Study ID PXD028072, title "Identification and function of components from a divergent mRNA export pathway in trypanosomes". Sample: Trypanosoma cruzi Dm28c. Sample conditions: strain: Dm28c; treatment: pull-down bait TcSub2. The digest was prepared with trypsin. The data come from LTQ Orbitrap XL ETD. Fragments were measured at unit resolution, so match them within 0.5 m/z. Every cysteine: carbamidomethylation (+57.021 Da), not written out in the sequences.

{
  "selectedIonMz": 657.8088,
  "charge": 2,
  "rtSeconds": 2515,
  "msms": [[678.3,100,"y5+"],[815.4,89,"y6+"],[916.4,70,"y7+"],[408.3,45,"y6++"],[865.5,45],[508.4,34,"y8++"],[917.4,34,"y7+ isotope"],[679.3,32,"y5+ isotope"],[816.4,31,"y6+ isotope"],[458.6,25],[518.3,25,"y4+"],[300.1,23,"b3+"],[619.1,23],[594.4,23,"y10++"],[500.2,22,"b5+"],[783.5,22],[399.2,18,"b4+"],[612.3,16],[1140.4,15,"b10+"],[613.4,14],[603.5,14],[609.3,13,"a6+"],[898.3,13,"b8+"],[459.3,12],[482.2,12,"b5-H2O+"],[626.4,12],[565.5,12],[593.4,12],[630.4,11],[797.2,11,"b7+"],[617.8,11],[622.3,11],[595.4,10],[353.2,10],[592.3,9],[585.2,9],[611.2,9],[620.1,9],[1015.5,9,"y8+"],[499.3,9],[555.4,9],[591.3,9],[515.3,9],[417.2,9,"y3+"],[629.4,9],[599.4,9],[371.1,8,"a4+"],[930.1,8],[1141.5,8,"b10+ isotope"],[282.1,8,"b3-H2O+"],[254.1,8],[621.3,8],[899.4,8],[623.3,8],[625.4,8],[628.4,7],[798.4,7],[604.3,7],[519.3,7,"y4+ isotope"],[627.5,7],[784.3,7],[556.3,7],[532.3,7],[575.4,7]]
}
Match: [+27.9949]-VGDVTHCTLER
Est. probability: 90%
PTMs: formylation on the N-terminus
Calculated mass: 1313.6034 Da
Intensity explained: 59%
Bonds covered: 8 of 10
From protein: RRM domain-containing protein (TCDM_05498, V5BN95)
Residues: 26-36
Taxon: Trypanosoma cruzi
Measured neutral mass: 1313.603 Da
Order not shown by the fragments: G2-D3, L9-E10